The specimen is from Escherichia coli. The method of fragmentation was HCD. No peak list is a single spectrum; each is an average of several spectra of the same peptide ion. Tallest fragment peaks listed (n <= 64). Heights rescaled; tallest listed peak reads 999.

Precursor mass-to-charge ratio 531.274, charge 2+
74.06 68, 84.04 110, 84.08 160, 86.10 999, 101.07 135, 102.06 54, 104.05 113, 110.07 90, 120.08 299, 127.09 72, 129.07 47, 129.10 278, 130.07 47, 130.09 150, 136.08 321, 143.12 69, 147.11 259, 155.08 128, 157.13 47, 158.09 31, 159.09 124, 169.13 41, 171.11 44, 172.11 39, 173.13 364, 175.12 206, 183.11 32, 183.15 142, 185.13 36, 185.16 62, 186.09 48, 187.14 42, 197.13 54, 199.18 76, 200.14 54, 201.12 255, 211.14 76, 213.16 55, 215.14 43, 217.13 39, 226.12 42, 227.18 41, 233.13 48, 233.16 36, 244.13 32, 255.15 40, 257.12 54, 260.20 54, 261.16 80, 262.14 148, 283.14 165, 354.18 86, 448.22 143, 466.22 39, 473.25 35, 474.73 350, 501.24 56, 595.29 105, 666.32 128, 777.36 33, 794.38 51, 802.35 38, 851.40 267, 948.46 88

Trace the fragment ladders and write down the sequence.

The precursor at m/z 531.274 with charge 2+ has a neutral mass of 1060.533 Da.

y ladder from the C-terminus, baseline water + proton = 19.018:
y1 147.11: +128.09 = K
y2 262.14: +115.03 = D
y3 448.22: +186.08 = W
y4 595.29: +147.07 = F
y5 666.32: +71.03 = A
y6 794.38: +128.06 = Q
y7 851.40: +57.02 = G
y8 948.46: +97.06 = P
From the final y ion to the full peptide (MH+): 113.08 = L/I

matched_peptide = LPGQAFWDK; calculated_mass = 1060.534 Da. The ladders do not distinguish L from I.

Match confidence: 99%
Assignments:
mz,ion
84.04,immonium Q-NH3
84.08,immonium K-NH3
86.10,immonium L/I
101.07,immonium Q
120.08,immonium F
127.09,internal PG-CO
129.10,y1-H2O
130.09,y1-NH3
147.11,y1
155.08,internal PG
158.09,internal GQ-CO
159.09,immonium W
183.15,a2
186.09,internal GQ
211.14,b2
244.13,y2-H2O
257.12,internal GQA
262.14,y2
283.14,internal PGQ
354.18,internal PGQA
448.22,y3
466.22,y8-NH3 2+
474.73,y8 2+
501.24,internal PGQAF
595.29,y4
666.32,y5
777.36,y6-NH3
794.38,y6
851.40,y7
948.46,y8